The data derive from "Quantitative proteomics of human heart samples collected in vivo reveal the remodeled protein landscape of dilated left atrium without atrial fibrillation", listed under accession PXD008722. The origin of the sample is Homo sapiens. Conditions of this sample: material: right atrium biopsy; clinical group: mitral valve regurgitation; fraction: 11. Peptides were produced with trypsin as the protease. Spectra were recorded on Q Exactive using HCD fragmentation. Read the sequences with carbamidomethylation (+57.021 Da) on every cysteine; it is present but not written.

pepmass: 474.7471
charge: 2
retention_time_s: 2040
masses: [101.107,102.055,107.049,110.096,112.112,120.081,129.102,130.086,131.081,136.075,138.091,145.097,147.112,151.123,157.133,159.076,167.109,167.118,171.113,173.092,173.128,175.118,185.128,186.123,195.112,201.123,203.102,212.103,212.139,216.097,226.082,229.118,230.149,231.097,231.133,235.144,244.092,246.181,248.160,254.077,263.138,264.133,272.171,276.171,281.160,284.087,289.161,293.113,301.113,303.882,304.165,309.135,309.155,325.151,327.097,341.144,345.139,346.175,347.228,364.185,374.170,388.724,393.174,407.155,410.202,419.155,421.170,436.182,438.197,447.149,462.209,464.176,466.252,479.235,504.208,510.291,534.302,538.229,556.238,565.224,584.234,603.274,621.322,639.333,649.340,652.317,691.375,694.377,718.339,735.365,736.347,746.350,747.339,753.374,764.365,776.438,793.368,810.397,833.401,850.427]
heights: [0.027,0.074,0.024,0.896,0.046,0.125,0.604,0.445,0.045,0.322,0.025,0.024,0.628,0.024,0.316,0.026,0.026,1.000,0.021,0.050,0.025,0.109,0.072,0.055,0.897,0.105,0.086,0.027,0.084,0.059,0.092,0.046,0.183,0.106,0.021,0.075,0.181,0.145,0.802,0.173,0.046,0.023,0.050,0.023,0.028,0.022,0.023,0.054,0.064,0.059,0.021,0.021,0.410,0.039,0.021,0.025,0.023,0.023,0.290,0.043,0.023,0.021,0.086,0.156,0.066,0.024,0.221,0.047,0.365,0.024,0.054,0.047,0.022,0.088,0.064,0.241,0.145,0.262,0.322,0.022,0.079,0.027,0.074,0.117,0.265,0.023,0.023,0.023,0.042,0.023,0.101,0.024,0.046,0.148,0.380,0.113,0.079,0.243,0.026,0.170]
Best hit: ALDGLW(kyn)NR
Confidence: 0.90
Mods: oxidation to kynurenine on W6; Formula: C41H65N13O13; Theoretical neutral mass: 947.4825 Da; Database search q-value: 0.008; From protein: GDH/6PGL endoplasmic bifunctional protein (H6PD, O95479); Observed mass: 947.480 Da
Peaks accounted for:
  175.118 y1
  289.161 y2
  479.235 y3
  649.340 y5
  764.365 y6
  185.128 b2
  462.209 y3-NH3
  746.350 y6-H2O
  747.339 y6-NH3
  374.170 y6-NH3++
  167.118 b2-H2O
  157.133 a2